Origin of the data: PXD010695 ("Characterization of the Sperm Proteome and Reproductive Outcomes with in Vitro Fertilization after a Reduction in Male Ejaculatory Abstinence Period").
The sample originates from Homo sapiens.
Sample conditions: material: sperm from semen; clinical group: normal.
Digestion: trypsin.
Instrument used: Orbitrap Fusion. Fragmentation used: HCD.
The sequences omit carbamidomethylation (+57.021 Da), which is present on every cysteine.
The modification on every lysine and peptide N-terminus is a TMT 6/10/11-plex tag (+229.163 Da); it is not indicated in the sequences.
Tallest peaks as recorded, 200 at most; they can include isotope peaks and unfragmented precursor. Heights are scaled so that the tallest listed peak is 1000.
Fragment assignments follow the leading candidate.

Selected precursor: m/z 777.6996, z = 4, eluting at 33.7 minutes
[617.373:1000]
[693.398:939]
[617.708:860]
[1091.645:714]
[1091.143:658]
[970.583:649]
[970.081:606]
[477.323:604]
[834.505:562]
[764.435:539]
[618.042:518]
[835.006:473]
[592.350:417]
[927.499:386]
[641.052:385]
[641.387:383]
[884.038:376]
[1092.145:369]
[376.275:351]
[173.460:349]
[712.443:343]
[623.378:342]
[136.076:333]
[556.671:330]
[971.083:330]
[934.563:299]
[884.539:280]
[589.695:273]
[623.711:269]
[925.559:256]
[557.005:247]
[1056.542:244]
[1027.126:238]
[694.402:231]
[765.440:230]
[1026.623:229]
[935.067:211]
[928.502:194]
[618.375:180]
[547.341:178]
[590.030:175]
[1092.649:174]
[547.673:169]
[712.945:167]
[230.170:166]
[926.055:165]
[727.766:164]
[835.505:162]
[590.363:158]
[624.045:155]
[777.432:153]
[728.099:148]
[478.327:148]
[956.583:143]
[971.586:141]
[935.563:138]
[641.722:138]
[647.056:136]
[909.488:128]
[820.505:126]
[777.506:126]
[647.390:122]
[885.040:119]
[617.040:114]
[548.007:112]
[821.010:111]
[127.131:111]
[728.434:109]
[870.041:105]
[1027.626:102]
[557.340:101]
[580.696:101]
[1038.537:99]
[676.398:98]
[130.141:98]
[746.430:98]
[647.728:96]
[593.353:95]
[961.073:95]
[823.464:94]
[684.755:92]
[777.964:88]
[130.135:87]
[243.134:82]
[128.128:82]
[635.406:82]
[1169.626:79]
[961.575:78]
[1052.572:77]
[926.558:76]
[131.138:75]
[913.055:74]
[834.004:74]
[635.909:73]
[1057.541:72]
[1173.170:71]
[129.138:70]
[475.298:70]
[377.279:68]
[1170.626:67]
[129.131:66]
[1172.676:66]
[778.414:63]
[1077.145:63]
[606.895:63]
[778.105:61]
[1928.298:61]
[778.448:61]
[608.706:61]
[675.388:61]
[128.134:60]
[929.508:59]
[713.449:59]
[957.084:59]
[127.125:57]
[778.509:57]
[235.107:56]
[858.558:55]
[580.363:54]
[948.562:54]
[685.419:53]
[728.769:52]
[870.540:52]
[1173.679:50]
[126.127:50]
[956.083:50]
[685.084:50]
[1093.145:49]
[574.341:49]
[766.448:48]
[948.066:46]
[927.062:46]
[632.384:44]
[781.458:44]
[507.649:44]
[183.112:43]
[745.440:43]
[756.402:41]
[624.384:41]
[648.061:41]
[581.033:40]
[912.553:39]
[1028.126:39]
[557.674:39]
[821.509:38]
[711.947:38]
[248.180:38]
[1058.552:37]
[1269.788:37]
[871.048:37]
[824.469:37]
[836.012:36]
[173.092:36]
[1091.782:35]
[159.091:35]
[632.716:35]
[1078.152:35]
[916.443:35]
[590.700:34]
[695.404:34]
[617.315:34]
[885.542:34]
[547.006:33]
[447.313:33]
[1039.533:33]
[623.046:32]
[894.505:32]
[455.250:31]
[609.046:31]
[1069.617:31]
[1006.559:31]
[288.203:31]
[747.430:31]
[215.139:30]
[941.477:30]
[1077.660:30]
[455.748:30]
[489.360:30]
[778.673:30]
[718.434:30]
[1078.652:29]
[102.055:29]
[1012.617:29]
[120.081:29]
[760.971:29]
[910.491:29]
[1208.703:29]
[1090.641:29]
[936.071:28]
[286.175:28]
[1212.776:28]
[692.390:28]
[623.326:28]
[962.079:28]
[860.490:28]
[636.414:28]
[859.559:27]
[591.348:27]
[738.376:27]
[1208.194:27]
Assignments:
y1 +K: 376.275
y2 +T: 477.323
y3 +D: 592.350
y4 +T: 693.398
y5 +A: 764.435
y6 +Y: 927.499
y7 +E: 1056.542
y8 +L: 1169.626
b3 +RKD: 858.558
b7: 1212.776
b7^2+: 606.895
b8^2+ +G: 635.406
b10^2+ +PG: 712.443
b10^3+: 475.298
b11^2+ +P: 760.971
b11^3+: 507.649
b12^2+ +F: 834.505
b12^3+: 556.671
b13^2+ +V: 884.038
b13^3+: 589.695
b14^2+ +T: 934.563
b14^3+: 623.378
b15^2+ +A: 970.081
b15^3+: 647.056
b16^2+ +L: 1026.623
b16^3+: 684.755
b17^2+ +E: 1091.143
b17^3+: 727.766
b18^2+ +Y: 1172.676
b19^2+ +A: 1208.194
y3-18: 574.341
y4-18: 675.388
y5-18: 746.430
y6-18: 909.488
y6-18^2+: 455.250
y7-18: 1038.537
b14-18^2+: 925.559
b15-18^2+: 961.073
int. TA: 173.092
int. LE-28: 215.139
int. YA: 235.107
int. LE: 243.134
int. TAL: 286.175
imm. E: 102.055
imm. F: 120.081
imm. Y: 136.076
tag ion: 230.170
reporter: 126.127
reporter: 127.125
reporter: 127.131
reporter: 128.128
reporter: 128.134
reporter: 129.131
reporter: 129.138
reporter: 130.135
reporter: 130.141
reporter: 131.138
y1 isotope: 377.279
y6-18^2+ isotope: 455.748
y2 isotope: 478.327
b12^3+ isotope: 557.005
b12^3+ 2nd isotope: 557.340
b12^3+ 3rd isotope: 557.674
b13^3+ isotope: 590.030
b13^3+ 2nd isotope: 590.363
b13^3+ 3rd isotope: 590.700
y3 isotope: 593.353
b14^3+ isotope: 623.711
b14^3+ 2nd isotope: 624.045
b14^3+ 3rd isotope: 624.384
b8^2+ isotope: 635.909
b8^2+ 2nd isotope: 636.414
b15^3+ isotope: 647.390
b15^3+ 2nd isotope: 647.728
b15^3+ 3rd isotope: 648.061
b16^3+ isotope: 685.084
b16^3+ 2nd isotope: 685.419
y4 isotope: 694.402
y4 2nd isotope: 695.404
b10^2+ isotope: 712.945
b10^2+ 2nd isotope: 713.449
b17^3+ isotope: 728.099
b17^3+ 2nd isotope: 728.434
b17^3+ 3rd isotope: 728.769
y5-18 isotope: 747.430
y5 isotope: 765.440
y5 2nd isotope: 766.448
b12^2+ isotope: 835.006
b12^2+ 2nd isotope: 835.505
b12^2+ 3rd isotope: 836.012
b3 isotope: 859.559
b13^2+ isotope: 884.539
b13^2+ 2nd isotope: 885.040
b13^2+ 3rd isotope: 885.542
y6-18 isotope: 910.491
b14-18^2+ isotope: 926.055
b14-18^2+ 2nd isotope: 926.558
b14-18^2+ 3rd isotope: 927.062
y6 isotope: 928.502
y6 2nd isotope: 929.508
b14^2+ isotope: 935.067
b14^2+ 2nd isotope: 935.563
b14^2+ 3rd isotope: 936.071
b15-18^2+ isotope: 961.575
b15-18^2+ 2nd isotope: 962.079
b15^2+ isotope: 970.583
b15^2+ 2nd isotope: 971.083
b15^2+ 3rd isotope: 971.586
b16^2+ isotope: 1027.126
b16^2+ 2nd isotope: 1027.626
b16^2+ 3rd isotope: 1028.126
y7-18 isotope: 1039.533
y7 isotope: 1057.541
y7 2nd isotope: 1058.552
b17^2+ isotope: 1091.645
b17^2+ 2nd isotope: 1092.145
b17^2+ 3rd isotope: 1092.649
y8 isotope: 1170.626
b18^2+ isotope: 1173.170
b18^2+ 2nd isotope: 1173.679
b19^2+ isotope: 1208.703
Proposed peptide: RKDGLALGPGPFVTALEYATDTK
Confidence: near certain, 99%
Chemical formula: C133[13C]12H234N31[15N]3O40
Calculated mass: 3106.7635 Da
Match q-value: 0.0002
Precursor neutral mass: 3106.769 Da